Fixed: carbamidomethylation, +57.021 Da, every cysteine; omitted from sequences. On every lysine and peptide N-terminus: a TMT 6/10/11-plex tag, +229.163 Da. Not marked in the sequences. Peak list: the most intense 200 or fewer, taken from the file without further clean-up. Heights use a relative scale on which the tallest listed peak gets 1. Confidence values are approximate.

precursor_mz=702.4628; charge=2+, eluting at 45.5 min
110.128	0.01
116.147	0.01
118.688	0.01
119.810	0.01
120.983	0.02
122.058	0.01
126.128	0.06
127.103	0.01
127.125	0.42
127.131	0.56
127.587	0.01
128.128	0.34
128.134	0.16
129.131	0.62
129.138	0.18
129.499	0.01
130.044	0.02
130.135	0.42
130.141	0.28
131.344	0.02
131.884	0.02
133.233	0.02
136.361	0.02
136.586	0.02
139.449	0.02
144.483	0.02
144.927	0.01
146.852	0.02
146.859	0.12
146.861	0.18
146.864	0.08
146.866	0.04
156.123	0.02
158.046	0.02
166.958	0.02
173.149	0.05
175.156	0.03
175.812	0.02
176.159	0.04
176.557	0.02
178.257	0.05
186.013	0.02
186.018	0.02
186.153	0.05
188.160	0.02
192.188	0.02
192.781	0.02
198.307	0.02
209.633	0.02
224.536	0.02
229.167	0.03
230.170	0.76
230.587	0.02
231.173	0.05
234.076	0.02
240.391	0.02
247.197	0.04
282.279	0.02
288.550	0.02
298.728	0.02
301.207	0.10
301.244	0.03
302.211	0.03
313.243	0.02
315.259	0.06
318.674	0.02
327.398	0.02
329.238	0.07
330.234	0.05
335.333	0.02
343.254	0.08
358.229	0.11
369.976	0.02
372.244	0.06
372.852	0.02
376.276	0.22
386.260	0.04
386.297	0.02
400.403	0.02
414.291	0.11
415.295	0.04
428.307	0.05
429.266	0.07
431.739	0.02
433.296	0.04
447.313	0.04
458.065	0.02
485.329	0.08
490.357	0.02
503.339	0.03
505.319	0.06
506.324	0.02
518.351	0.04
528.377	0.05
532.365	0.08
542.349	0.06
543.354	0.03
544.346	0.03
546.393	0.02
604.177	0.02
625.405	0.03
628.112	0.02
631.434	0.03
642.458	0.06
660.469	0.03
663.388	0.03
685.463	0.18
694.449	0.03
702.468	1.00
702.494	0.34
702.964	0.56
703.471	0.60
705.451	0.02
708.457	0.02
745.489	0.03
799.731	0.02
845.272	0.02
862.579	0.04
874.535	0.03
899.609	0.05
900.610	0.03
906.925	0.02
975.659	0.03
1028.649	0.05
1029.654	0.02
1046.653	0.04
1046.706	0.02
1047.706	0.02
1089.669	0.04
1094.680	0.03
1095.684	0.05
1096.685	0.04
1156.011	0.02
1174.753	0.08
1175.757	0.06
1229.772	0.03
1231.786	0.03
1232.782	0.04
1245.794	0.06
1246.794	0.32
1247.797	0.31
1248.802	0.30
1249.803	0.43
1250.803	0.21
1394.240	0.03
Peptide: AAGLKEK (90%)
Molecular formula: C55[13C]12H117N12[15N]3O16; Theoretical neutral mass: 1402.9116 Da; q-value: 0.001; Species: Homo sapiens; Measured neutral mass: 1402.911 Da
Labelled peaks: 126.128 is reporter; 127.125 is reporter; 127.131 is reporter; 128.128 is reporter; 128.134 is reporter; 129.131 is reporter; 129.138 is reporter; 130.135 is reporter; 130.141 is reporter; 230.170 is tag ion; 231.173 is tag ion 13C; 301.207 is b1; 302.211 is b1 13C; 372.244 is b2; 376.276 is y1; 429.266 is b3; 505.319 is y2; 506.324 is y2 13C; 542.349 is b4; 543.354 is b4 13C; 702.468 is precursor²⁺; 702.964 is precursor²⁺ 13C; 703.471 is precursor²⁺ 13C2; 862.579 is y3; 899.609 is b5; 900.610 is b5 13C; 975.659 is y4; 1028.649 is b6; 1029.654 is b6 13C

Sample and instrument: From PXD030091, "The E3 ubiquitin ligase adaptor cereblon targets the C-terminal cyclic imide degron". Species in the dataset: Homo sapiens and Bos taurus. Conditions of this sample: strain: HEK293T; material: cells. Proteins were digested with trypsin. Fragmentation by HCD; spectra measured on Orbitrap Fusion Lumos.